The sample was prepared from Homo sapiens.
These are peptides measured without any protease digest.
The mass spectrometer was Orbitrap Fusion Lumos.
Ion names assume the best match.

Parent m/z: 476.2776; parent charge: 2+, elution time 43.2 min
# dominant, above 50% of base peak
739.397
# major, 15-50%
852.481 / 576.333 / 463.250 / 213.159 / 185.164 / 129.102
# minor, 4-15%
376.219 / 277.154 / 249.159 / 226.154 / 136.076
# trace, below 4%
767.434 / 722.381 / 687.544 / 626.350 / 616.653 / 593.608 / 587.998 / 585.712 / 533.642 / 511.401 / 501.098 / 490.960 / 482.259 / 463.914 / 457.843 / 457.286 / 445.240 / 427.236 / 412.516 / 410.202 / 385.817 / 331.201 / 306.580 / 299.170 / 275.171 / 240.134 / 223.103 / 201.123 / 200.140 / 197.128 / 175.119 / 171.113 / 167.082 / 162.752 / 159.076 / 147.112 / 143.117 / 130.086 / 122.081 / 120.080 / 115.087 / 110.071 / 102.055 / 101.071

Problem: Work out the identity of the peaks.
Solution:
147.112,y1
275.171,y2
463.250,y4
739.397,y6
852.481,y7
213.159,b2
376.219,b3
576.333,b5
129.102,y1-H2O
130.086,y1-NH3
445.240,y4-H2O
185.164,a2
201.123,internal IS
249.159,internal LY-CO
277.154,internal LY
101.071,imm(Q)
136.076,imm(Y)

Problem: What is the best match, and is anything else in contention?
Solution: VLYISTQK
Confidence: 99%

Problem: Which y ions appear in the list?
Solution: y1, y2, y4, y6 and y7.